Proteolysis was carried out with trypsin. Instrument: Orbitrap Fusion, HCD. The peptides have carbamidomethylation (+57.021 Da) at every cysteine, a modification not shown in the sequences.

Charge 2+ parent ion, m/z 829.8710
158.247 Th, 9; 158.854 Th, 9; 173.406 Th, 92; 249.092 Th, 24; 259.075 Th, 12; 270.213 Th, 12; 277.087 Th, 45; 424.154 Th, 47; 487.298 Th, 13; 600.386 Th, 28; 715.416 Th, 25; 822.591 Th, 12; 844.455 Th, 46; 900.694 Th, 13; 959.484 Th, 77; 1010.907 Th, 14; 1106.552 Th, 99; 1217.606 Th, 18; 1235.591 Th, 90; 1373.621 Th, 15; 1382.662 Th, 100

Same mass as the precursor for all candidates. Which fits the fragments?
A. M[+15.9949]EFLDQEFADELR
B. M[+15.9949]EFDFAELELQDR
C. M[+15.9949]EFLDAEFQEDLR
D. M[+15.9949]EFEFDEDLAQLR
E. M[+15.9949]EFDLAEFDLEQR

Answer: D

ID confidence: confident, 99%
Ion assignments: 1382.662 y(11); 1106.552 y(9); 1235.591 y(10); 959.484 y(8); 424.154 b(3); 844.455 y(7); 277.087 b(2); 600.386 y(5); 715.416 y(6); 249.092 a(2); 487.298 y(4); 259.075 b(2)-H2O